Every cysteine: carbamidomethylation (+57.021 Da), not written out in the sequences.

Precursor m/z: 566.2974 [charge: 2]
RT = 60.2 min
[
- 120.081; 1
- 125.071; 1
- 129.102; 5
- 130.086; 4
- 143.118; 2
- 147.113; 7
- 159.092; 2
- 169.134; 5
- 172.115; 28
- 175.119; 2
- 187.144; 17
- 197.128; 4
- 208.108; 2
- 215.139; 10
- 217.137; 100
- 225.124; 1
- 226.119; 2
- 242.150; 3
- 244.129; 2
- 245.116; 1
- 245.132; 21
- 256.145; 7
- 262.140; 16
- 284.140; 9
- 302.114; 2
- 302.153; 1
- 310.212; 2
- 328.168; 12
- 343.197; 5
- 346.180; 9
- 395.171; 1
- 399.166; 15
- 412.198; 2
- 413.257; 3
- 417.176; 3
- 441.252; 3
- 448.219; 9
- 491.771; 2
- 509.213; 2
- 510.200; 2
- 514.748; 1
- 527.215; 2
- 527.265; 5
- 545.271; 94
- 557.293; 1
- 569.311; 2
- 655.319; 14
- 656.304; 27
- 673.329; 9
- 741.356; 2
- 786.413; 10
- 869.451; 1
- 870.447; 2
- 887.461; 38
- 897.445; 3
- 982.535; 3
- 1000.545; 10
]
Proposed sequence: MLTIQPWDK
Confidence: weak
Close rivals: MITIQPWDK (weak)
The sequence fits with Ile and with Leu.
Identified fragments (first sequence): y1 (147.113) | y2 (262.140) | y3 (448.219) | y4 (545.271) | y5 (673.329) | y6 (786.413) | y7 (887.461) | y8 (1000.545) | b2 (245.132) | b3 (346.180) | b7 (870.447) | y1-H2O (129.102) | y1-NH3 (130.086) | y2-H2O (244.129) | y2-NH3 (245.116) | y4-H2O (527.265) | y5-H2O (655.319) | y5-NH3 (656.304) | y7-H2O (869.451) | y8-H2O (982.535) | y8-H2O++ (491.771) | b3-H2O (328.168) | b4-H2O (441.252) | b5-H2O (569.311) | a2 (217.137) | prec-H2O++ (557.293) | internal LT-CO (187.144) | internal LT-H2O (197.128) | internal LT (215.139) | internal QP (226.119) | internal IQ (242.150) | internal PW-CO (256.145) | internal PW (284.140) | internal WD (302.114) | internal TIQ (343.197) | internal PWD (399.166) | internal QPW (412.198) | immonium W (159.092)

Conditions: Proteolysis was carried out with trypsin. Acquisition details: instrument Orbitrap Exploris 480, fragmentation HCD.